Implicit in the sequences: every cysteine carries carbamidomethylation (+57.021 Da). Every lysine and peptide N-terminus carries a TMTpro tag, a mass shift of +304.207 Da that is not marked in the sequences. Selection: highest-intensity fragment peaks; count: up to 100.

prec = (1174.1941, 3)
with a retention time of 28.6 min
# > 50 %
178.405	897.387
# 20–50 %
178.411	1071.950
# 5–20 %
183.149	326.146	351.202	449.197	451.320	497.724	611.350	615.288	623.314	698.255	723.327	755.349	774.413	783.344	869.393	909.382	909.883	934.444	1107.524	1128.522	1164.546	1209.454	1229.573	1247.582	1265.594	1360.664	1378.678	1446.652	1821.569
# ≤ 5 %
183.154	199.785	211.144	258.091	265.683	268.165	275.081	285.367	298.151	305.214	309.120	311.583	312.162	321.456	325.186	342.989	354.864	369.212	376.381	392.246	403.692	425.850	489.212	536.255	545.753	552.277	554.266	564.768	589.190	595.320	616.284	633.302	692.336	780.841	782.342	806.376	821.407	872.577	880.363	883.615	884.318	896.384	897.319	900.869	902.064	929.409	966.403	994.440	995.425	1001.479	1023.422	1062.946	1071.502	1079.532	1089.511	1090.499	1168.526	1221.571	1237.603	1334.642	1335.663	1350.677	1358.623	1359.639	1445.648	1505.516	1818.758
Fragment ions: int. PL-28 at 183.149, int. PL at 211.144, int. PC at 258.091, int. PLG at 268.165, int. CN at 275.081, tag ion at 305.214, int. NPL at 325.186, int. PGGN at 326.146, int. PLGT at 369.212, b1 at 392.246, y1 at 451.320, y5^2 at 536.255, b2 at 552.277, y6^2 at 564.768, int. PCDSE at 589.190, a3 at 595.320, y2 at 611.350, y7^2 at 615.288, b3 at 623.314, y9^2 at 723.327, a4 at 755.349, y3 at 774.413, y10^2 at 780.841, b4 at 783.344, a5 at 869.393, b5-17 at 880.363, b5 at 897.387, y12-17^2 at 900.869, y12^2 at 909.382, y12^2 iso1 at 909.883, y4 at 934.444, y13^2 at 966.403, b6 at 994.440, y15^2 at 1023.422, y16-18^2 at 1062.946, y5 at 1071.502, y16^2 at 1071.950, a7 at 1079.532, b7-18 at 1089.511, b7-17 at 1090.499, b7 at 1107.524, y6 at 1128.522, b8 at 1164.546, parent-17^3 at 1168.526, y7 at 1229.573, a9 at 1237.603, b9-18 at 1247.582, b9 at 1265.594, a10 at 1350.677, y8 at 1358.623, b10-18 at 1360.664, b10 at 1378.678, y9 at 1445.648, y9 iso1 at 1446.652
Matches:
- SCACNPLGTIPGGNPCDSETGHCYCK: 99%
Modified residues: only the fixed ones | Calculated monoisotopic mass: 3519.5595 Da | Error: +0.3 ppm | Explained intensity: 60% | Bond coverage: 23 of 25 | Protein: Laminin subunit beta-1 (LAMB1, P07942) | Location: 457-482 | Species: Homo sapiens | Order not fixed by the main ion series: P15-C16

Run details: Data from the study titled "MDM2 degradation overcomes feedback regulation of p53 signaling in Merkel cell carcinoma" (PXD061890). Sample: Homo sapiens. Protease: trypsin. Fragmentation by HCD; spectra measured on Orbitrap Fusion Lumos.